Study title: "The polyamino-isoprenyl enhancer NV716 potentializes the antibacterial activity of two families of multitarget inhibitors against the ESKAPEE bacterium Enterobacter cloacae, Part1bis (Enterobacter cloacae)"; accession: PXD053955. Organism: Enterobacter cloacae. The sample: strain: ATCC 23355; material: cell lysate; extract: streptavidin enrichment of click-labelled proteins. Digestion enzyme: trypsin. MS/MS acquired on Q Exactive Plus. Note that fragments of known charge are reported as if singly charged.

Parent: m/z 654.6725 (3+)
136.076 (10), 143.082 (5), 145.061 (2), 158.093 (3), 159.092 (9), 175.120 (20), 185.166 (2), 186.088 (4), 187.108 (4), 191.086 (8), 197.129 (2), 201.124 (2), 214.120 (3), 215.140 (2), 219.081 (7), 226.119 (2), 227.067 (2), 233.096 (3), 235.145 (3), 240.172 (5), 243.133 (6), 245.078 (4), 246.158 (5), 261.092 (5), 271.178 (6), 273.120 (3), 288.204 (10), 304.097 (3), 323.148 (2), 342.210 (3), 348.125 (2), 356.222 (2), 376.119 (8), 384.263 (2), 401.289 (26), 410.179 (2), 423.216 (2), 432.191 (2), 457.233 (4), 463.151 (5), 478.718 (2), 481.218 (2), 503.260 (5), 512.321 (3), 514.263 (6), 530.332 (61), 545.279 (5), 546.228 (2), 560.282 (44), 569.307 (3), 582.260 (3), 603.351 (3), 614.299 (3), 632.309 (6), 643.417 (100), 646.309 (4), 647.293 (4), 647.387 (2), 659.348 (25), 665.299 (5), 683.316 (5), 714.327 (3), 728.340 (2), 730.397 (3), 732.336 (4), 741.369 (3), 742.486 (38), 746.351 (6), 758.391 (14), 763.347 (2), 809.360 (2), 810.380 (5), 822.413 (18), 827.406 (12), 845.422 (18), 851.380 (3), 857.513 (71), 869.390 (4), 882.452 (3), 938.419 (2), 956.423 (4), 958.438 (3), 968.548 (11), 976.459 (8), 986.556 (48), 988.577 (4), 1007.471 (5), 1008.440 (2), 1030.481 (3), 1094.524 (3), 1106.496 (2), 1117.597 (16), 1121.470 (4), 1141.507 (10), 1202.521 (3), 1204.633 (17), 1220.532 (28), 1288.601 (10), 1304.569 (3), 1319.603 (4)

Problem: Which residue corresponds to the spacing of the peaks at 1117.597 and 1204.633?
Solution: The observed gap, 87.036, agrees with the residue mass of serine (S), 87.032.

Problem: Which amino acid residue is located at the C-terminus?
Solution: That is arginine (R).

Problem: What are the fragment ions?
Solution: 643.417: y5; 857.513: y7; 530.332: y4; 986.556: y8; 742.486: y6; 1220.532: b11; 401.289: y3; 175.120: y1; 845.422: b8; 1204.633: y10; 1117.597: y9; 758.391: b7; 827.406: b8-H2O; 968.548: y8-H2O; 288.204: y2; 191.086: internal SM-CO; 976.459: b9; 376.119: internal MED; 219.081: internal SM; 271.178: y2-NH3; 514.263: b5; 243.133: internal LE; 463.151: internal SMED; 261.092: internal ME; 1319.603: b12; 245.078: internal ED; 457.233: internal EDVL; 214.120: b2; 730.397: a7; 158.093: y1-NH3; 304.097: internal GDM; 512.321: y4-H2O; 741.369: b7-NH3; 1202.521: b11-H2O; 233.096: internal ME-CO; 348.125: internal SME; 215.140: internal LE-CO; 384.263: y3-NH3; 432.191: internal KGDM; 227.067: internal ED-H2O; 356.222: internal LEI; 423.216: b8(2+); 201.124: internal LS

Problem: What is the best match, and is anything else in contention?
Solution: VNKGDMLSMEDVLEILR
Conf.: near certain, 99%

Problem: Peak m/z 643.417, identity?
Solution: m/z 643.417 is due to y5, that is, the last 5 residues (LEILR), charge 1+.

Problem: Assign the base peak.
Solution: The m/z 643.417 peak is y5, meaning the last 5 residues (LEILR), charge 1+.